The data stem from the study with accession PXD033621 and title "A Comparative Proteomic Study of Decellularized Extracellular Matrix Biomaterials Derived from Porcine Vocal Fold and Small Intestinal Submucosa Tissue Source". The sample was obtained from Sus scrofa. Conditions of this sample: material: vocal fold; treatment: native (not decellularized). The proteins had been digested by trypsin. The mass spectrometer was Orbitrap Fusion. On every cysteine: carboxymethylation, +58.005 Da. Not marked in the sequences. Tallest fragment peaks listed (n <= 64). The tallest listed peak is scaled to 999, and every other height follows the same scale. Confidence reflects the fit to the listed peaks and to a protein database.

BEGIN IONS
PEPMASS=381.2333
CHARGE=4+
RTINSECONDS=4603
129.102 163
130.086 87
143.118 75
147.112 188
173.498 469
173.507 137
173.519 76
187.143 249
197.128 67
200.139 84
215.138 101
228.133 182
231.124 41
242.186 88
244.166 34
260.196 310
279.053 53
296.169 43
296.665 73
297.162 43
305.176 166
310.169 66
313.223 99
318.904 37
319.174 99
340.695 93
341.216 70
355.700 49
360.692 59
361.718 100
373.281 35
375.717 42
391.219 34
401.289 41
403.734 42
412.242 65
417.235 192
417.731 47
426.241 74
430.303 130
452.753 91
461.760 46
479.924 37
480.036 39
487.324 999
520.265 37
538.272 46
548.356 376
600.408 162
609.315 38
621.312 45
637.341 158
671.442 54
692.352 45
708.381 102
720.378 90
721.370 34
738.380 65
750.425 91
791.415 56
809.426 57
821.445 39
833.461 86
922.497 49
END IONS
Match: KHGNTVLTALGGILK
Probability: 99%
Modifications: none; Calculated monoisotopic mass: 1520.9039 Da; Precursor error: +0.2 ppm; Cleavages seen: 10 of 14; Precursor neutral mass: 1520.904 Da
Fragment assignments: {"y5": 487.324, "y2": 260.196, "y3++": 187.143, "b8-H2O++": 417.235, "y1": 147.112, "LGG internal": 228.133, "b3-H2O": 305.176, "y1-H2O": 129.102, "y6": 600.408, "b6": 637.341, "y4": 430.303, "LT internal": 215.138, "b6++": 319.174, "b9-H2O++": 452.753, "b7": 750.425, "y2-H2O": 242.186, "y1-NH3": 130.086, "b8-H2O": 833.461, "b8++": 426.241, "LGGI internal": 341.216, "LT-H2O internal": 197.128, "b6-H2O++": 310.169, "y7": 671.442, "b8-NH3++": 417.731, "b5": 538.272, "b9++": 461.760, "b7++": 375.717, "b5-H2O": 520.265, "y3": 373.281, "y5++": 244.166}